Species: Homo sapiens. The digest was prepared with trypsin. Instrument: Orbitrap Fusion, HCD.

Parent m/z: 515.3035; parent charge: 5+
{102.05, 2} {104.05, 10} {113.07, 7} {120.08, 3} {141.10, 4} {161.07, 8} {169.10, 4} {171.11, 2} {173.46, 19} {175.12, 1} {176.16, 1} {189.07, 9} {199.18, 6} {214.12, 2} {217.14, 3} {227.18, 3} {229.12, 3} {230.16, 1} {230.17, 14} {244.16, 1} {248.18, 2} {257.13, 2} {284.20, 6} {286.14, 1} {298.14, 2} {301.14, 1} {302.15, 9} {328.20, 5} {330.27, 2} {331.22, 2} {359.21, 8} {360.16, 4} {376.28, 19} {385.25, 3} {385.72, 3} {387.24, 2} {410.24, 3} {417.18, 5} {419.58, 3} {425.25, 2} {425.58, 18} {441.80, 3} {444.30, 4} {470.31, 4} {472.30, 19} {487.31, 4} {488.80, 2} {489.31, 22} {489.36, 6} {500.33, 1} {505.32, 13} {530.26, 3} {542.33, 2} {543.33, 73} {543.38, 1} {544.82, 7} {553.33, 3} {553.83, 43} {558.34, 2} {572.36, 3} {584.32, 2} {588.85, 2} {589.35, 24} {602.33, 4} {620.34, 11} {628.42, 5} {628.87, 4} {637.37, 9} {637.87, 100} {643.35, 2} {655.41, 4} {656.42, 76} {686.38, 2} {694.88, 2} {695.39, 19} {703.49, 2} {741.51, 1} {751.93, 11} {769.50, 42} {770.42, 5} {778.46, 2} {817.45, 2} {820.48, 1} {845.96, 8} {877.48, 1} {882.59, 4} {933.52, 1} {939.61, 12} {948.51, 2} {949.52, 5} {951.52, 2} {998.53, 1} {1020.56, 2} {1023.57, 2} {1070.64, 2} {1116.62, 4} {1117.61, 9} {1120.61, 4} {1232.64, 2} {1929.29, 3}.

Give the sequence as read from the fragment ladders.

The precursor m/z of 515.3035 at charge 5+ translates to a neutral mass of 2571.481 Da.

Beginning at water plus a proton (19.018), read the y ions from the C-terminus:
y1 376.28: +357.26 = K(+229.16)
y2 505.32: +129.04 = E
y3 620.34: +115.02 = D
MH+ - last y ion: 1952.15 = unidentified residues

We read the b series from the N-terminus, starting from a proton (1.007):
b1 359.21: +358.20 = E with the terminal +229.16
b2 472.30: +113.09 = L/I
b3 543.33: +71.03 = A
b4 656.42: +113.09 = L/I
b5 769.50: +113.08 = L/I
b6 882.59: +113.09 = L/I
b7 939.61: +57.02 = G
b8 1070.64: +131.03 = M

Given the precursor mass, the b ion at 1070.64 and the y ion at 620.34 break bonds that are 882.52 apart: unidentified residues

These singly charged ions give only part of the sequence: [+229.1629]-ELALLLGM{882.52}DEK[+229.1629]. Mass does not tell L from I, so L stands for either.

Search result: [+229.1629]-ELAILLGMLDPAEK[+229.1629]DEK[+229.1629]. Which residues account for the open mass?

882.52: LDPAEK[+229.1629], 882.501 by calculation
Peptide mass: 2571.480 Da (calculated).

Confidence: almost certain, 99%
Peaks accounted for: 376.28: y1; 505.32: y2; 620.34: y3; 489.31: y4 2+; 553.83: y5 2+; 589.35: y6 2+; 637.87: y7 2+; 425.58: y7 3+; 695.39: y8 2+; 751.93: y9 2+; 817.45: y10 2+; 845.96: y11 2+; 359.21: b1; 472.30: b2; 543.33: b3; 656.42: b4; 769.50: b5; 882.59: b6; 939.61: b7; 1070.64: b8; 487.31: y2-H2O; 244.16: y2-H2O 2+; 602.33: y3-H2O; 544.82: y5-H2O 2+; 628.87: y7-H2O 2+; 686.38: y8-H2O 2+; 331.22: a1; 444.30: a2; 628.42: a4; 741.51: a5; 141.10: internal PA-CO; 161.07: internal GM-CO; 169.10: internal PA; 171.11: internal LG; 189.07: internal GM; 199.18: internal IL-CO; 227.18: internal IL; 229.12: internal LD; 284.20: internal LLG; 298.14: internal PAE; 302.15: internal LGM; 360.16: internal MLD; 417.18: internal GMLD; 558.34: internal AEK[+229.1629]; 770.42: internal PAEK[+229.1629]D; 102.05: Imm-E; 104.05: Imm-M; 230.17: whole tag